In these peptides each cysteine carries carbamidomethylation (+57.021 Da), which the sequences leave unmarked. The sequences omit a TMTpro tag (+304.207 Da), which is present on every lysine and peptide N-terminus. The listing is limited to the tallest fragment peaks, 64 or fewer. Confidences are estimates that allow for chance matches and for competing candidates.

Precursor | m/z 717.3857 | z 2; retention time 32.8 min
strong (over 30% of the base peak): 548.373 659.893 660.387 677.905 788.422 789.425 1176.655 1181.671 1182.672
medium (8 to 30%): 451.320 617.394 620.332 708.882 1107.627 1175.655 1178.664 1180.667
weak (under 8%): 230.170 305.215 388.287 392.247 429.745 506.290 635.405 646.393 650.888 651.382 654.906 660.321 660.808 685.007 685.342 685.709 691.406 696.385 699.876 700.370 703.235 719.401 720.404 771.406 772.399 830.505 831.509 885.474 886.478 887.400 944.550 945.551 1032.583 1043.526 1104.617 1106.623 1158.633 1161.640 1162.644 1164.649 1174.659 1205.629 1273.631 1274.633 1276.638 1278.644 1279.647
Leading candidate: SNNVS[Phospho]PK
Confidence in the match: secure
PTMs: phosphorylation on S5
Formula: C46[13C]14H103N12[15N]4O21P
Theoretical neutral mass: 1432.7572 Da
Precursor mass error: -0.3 ppm
Explained intensity: 27%
Bonds covered: 6 of 6
From protein: Replication factor C subunit 1 (PF3D7_0219600, O96271)
Protein positions: 149-155
Taxon: Plasmodium falciparum
Neutral mass: 1432.757 Da
Stretches of unproven order: none
Interpreted peaks: 451.320 is y1, 548.373 is y2, 392.247 is b1, 506.290 is b2, 620.332 is b3, 719.401 is b4, 617.394 is y3-H3PO4, 830.505 is y5-H3PO4, 944.550 is y6-H3PO4, 788.422 is b5-H3PO4, 885.474 is b6-H3PO4, 691.406 is a4, 305.215 is tag ion

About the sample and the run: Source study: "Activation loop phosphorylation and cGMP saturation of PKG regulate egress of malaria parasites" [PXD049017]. In terms of species, the sample is from Plasmodium falciparum 3D7. Conditions of this sample: strain: 3D7; material: schizonts; treatment: compound 2 for 2 h then washout for 15 min; extract: phosphopeptides (SMOAC TiO2 and Fe-NTA), high pH reversed-phase fraction; tmt mix: PKG-GFP control, pkg T695A and pkg T695E lines (rapamycin treated), 3 biological x 2 technical replicates; fraction: 4. Digestion: trypsin. Precursors were fragmented using CID; instrument: Orbitrap Eclipse.